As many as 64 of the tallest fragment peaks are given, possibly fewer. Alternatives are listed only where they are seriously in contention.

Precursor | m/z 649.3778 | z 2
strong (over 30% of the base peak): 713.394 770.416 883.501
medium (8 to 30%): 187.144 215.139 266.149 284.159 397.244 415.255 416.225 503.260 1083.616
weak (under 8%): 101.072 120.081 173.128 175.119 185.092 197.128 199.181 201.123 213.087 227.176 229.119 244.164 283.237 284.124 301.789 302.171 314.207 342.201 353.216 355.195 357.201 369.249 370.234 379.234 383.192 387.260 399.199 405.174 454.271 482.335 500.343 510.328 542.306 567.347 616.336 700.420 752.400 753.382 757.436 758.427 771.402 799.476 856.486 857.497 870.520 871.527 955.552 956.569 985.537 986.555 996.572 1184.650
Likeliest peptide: LTSLLGPLSPSGR [99%]
Modifications: none
Molecular formula: C57H100N16O18
Mass error: +0.7 ppm
Matched intensity: 78%
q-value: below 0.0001
Protein match: HSF-type DNA-binding domain-containing protein (SMACR_06240, A0A8S8ZTQ3)
Protein positions: 637-649
Observed mass: 1296.741 Da
Residues the ladder does not order: L1-T2, P10-G12
Peak labels:
770.416 → y8
713.394 → y7
883.501 → y9
284.159 → b3-H2O
187.144 → a2
1083.616 → y11
397.244 → b4-H2O
416.225 → y4
215.139 → b2
503.260 → y5
415.255 → b4
302.171 → b3
387.260 → a4
542.306 → y11(2+)
201.123 → SL internal
357.201 → y7(2+)
197.128 → b2-H2O
173.128 → SL-CO internal
314.207 → SLL internal
355.195 → GPLS internal
399.199 → y4-NH3
616.336 → y6
227.176 → LL internal
752.400 → y8-H2O
510.328 → b5-H2O
175.119 → y1
185.092 → SP internal
753.382 → y8-NH3
567.347 → b6-H2O
199.181 → LL-CO internal

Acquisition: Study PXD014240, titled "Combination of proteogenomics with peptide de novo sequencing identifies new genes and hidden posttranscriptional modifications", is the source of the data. The sample under study is from Sordaria macrospora. The sample: strain: R19027 (wild type); genotype: wild type; genome: PRJNA391581; material: mycelium; time: 7 days; medium: BMM liquid medium; method: trypsin digestion, pH 8. Enzyme: trypsin.